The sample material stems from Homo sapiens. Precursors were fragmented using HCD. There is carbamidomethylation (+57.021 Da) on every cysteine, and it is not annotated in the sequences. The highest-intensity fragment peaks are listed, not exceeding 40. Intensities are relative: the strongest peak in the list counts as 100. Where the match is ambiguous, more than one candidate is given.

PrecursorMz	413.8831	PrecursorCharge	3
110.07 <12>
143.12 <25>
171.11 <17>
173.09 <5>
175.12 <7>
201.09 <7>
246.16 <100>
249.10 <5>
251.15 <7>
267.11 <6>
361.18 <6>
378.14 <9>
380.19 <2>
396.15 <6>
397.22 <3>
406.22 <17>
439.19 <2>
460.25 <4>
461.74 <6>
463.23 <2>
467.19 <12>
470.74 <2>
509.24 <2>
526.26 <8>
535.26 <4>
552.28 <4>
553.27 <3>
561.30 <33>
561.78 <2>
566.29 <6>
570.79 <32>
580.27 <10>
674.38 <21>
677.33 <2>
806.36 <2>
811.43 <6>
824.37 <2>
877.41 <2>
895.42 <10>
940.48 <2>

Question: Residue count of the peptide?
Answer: Its length is 11 residues.

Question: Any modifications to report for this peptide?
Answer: No modification to report.

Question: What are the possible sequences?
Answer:
  VAEEHLTVDAR: 0.99

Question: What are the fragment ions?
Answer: y2+ 246.16 | y5+ 561.30 | y10++ 570.79 | a2+ 143.12 | y6+ 674.38 | y7++ 406.22 | b2+ 171.11 | internal AEEH 467.19 | immonium H 110.07 | internal EEH-H2O 378.14 | y9-H2O++ 526.26 | internal HL 251.15 | internal AE 201.09 | y1+ 175.12 | internal EH 267.11 | y3+ 361.18 | y8-H2O++ 461.74 | y7+ 811.43 | internal EEH 396.15 | internal EH-H2O 249.10 | internal AE-CO 173.09 | y9++ 535.26 | y4+ 460.25 | y7-H2O++ 397.22 | internal EEHL 509.24 | y8++ 470.74 | y8+ 940.48 | y10-H2O++ 561.78 | internal EHL 380.19

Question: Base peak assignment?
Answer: The peak at m/z 246.16 is the ion y2+, which here means the last 2 residues (AR), charge 1+.